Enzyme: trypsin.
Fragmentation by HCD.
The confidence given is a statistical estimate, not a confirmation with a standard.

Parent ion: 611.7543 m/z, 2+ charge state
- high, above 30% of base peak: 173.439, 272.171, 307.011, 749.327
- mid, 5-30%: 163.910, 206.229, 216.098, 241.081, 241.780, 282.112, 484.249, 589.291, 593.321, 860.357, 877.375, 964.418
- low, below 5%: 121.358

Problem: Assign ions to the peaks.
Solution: 272.171 is y2 +PR, 589.291 is y5 +STE, 749.327 is y6 +C(cam), 877.375 is y7 +Q, 964.418 is y8 +S, 484.249 is y4-H2O, 860.357 is y7-NH3, 241.081 is b2-H2O, 216.098 is int SQ

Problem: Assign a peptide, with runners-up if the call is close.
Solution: EESQC(cam)STEPR, firm

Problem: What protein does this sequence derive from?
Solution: Coiled-coil domain-containing protein 73 (Ccdc73, Q8CDM4), residues 668 to 677.

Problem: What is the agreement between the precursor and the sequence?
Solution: The deviation from the calculated m/z of 611.7539 is +0.7 ppm.

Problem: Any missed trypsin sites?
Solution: None.

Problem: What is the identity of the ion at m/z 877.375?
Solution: The peak at m/z 877.375 is y7: the last 7 residues (QCSTEPR), charge 1+.